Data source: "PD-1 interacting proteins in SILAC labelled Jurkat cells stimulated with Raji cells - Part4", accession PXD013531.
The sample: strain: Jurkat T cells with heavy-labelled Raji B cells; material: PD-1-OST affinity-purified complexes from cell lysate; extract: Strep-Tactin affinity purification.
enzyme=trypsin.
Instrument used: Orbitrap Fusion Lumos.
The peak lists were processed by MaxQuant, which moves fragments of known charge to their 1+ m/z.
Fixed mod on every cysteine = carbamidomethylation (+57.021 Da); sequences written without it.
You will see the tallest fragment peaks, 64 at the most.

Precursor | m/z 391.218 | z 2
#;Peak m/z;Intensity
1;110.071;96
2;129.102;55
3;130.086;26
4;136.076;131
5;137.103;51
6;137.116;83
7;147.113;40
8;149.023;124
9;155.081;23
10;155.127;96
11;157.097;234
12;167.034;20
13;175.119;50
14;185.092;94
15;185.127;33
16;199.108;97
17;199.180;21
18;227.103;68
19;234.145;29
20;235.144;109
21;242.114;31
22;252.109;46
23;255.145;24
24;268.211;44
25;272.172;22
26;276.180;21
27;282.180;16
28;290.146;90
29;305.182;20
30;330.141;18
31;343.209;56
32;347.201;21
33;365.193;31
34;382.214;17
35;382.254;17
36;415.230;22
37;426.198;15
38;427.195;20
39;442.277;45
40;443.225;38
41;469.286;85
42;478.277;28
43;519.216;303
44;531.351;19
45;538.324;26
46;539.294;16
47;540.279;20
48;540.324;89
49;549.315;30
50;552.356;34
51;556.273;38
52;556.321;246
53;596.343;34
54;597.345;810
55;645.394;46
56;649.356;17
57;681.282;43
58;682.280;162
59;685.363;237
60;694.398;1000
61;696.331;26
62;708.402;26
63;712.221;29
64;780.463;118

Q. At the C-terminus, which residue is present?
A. Lysine (K).

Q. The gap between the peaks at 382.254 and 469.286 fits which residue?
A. For a gap of 87.032, the match is serine (S), with residue mass 87.032.

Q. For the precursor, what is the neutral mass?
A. Neutral mass = 2 × (m/z − 1.00728) = 780.421 Da.

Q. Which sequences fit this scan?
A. SPGASNLK(+8.01)
Probability: 99%

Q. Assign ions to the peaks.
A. 155.127: y1; 268.211: y2; 382.254: y3; 469.286: y4; 235.144: y4 2+; 540.324: y5; 597.345: y6; 694.398: y7; 185.092: b2; 242.114: b3; 137.116: y1-H2O; 157.097: a2; 382.214: parent-H2O 2+; 155.081: int. PG; 330.141: int. GASN; 427.195: int. PGASN; 540.279: int. PGASNL

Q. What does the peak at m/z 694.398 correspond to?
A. At m/z 694.398 the ion is y7, which denotes the last 7 residues (PGASNLK), charge 1+.